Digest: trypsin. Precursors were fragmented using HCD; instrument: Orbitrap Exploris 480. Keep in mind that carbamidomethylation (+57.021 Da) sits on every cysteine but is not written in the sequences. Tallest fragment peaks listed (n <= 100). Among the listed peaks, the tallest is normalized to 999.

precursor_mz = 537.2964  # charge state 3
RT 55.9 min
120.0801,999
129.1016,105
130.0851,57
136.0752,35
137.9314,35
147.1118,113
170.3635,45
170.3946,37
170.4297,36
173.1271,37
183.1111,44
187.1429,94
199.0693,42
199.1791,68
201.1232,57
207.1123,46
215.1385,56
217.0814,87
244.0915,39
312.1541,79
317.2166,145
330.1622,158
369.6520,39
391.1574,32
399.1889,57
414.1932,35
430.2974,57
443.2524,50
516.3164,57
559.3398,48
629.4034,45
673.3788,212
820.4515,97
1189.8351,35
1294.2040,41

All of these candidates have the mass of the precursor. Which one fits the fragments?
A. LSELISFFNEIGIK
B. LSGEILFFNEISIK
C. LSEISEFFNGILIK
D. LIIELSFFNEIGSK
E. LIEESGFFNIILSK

LSELISFFNEIGIK, option A. b and y ions matched in the spectrum: 9 for A, 2 for B, 5 for C, 1 for D and 1 for E.

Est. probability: 0.99
Matched peaks: 120.0801: immonium F, 673.3788: y6, 330.1622: b3, 317.2166: y3, 147.1118: y1, 129.1016: y1-H2O, 820.4515: y7, 217.0814: int SE, 312.1541: b3-H2O, 130.0851: y1-NH3, 201.1232: b2, 430.2974: y4, 443.2524: b4, 559.3398: y5, 183.1111: b2-H2O, 199.0693: int SE-H2O, 244.0915: int NE, 173.1271: a2, 414.1932: int NEIG, 391.1574: int FNE